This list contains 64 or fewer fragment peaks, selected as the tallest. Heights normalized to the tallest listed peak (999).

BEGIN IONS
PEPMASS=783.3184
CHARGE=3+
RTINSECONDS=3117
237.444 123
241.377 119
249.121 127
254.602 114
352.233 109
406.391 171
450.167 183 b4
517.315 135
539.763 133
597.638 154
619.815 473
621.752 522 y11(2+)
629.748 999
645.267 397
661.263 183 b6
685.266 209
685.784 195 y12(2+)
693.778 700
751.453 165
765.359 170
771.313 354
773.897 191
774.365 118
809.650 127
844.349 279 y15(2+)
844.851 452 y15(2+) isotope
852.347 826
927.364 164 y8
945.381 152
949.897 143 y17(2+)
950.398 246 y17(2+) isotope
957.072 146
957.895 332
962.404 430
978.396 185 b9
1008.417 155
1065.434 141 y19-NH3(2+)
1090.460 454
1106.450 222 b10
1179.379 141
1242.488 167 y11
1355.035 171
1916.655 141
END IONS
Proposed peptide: NSM(ox)TPNPGYQPSMNTSDM(ox)MGR
Reliability: 0.10
Alternatives: NSMTPNPGYQPSM(ox)NTSDM(ox)MGR [0.05]; NSM(ox)TPNPGYQPSMNTSDMM(ox)GR [0.05]; NSMTPNPGYQPSM(ox)NTSDMM(ox)GR [0.05]
These differ only in where the modification sits.
Observed mass: 2346.933 Da

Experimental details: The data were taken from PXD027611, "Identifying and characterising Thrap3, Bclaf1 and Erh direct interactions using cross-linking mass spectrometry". The origin of the sample is Mus musculus. Conditions of this sample: strain: mouse embryonic stem cells; material: nuclear extract; treatment: DSSO cross-linking; extract: anti-ARID1A immunoprecipitation, high-pH reversed-phase fractionated. The peptides come from proteins digested with trypsin. Instrument = Orbitrap Fusion Lumos; fragmentation = CID.